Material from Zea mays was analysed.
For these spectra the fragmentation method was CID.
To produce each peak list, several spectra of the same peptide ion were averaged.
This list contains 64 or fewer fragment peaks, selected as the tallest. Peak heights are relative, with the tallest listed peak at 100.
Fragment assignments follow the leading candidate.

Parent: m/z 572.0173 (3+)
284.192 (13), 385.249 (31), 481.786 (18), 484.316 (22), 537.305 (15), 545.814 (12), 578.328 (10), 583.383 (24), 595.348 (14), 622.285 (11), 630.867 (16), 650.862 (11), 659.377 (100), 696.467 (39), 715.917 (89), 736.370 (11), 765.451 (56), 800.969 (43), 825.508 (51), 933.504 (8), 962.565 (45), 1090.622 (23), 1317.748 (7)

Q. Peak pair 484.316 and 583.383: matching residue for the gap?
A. The interval measures 99.067 and matches valine (V), residue mass 99.068.

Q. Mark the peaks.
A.
385.249	y3 +PLR
484.316	y4 +V
583.383	y5 +V
696.467	y6 +L
825.508	y7 +E
962.565	y8 +H
481.786	y8++
1090.622	y9 +Q
545.814	y9++
595.348	y10++ +V
630.867	y11++ +A
1317.748	y12 +G
659.377	y12++
715.917	y13++ +I
765.451	y14++ +V
800.969	y15++ +A
284.192	b3 +IAV
537.305	y9-NH3++
650.862	y12-NH3++

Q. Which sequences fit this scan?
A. IAVIGAVQHELVVPLR, probability 99%